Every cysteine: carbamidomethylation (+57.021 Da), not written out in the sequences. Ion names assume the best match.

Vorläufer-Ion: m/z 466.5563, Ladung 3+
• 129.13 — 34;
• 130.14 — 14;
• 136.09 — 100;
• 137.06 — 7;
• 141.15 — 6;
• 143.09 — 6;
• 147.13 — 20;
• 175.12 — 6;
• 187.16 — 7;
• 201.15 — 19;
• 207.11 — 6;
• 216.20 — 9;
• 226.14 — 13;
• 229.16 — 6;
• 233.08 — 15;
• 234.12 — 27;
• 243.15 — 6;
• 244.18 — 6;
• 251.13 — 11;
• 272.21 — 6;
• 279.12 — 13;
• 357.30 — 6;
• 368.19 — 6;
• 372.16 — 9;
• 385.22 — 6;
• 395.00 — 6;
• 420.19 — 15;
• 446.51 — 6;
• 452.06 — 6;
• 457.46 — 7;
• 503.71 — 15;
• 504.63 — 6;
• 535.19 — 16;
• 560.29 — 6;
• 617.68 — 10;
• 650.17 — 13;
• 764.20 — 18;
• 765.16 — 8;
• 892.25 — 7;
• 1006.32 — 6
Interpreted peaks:
147.13: y1 +K
234.12: y2 +S
420.19: y4 +SV
535.19: y5 +D
650.17: y6 +N(+0.98)
764.20: y7 +N
892.25: y8 +K
1006.32: y9 +N
503.71: y9++
560.29: y10++ +I
279.12: b2 +YD
129.13: y1-H2O
216.20: y2-H2O
251.13: a2
136.09: Imm-Y
765.16: y7 13C
Top hit: YDINKNN(+0.98)DSVSK
Assignment confidence: leaning
Other candidates: YDINKN(+0.98)NDSVSK - doubtful
The peaks do not settle the modification site.
Neutral mass: 1396.647 Da

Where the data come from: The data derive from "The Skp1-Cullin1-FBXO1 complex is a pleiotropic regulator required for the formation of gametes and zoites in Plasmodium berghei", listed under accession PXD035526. The sample was sourced from Plasmodium berghei anka. Formaldehyde-fixed parasites lysed in RIPA, anti-HA magnetic bead immunoprecipitation, on-bead urea reduction/alkylation and trypsin digestion, C18 desalting; nanoLC-ESI-MS/MS DDA on Q Exactive Plus or Orbitrap Fusion Lumos, 90 min C18 gradient. Expect fragment mass errors of up to 0.5 m/z.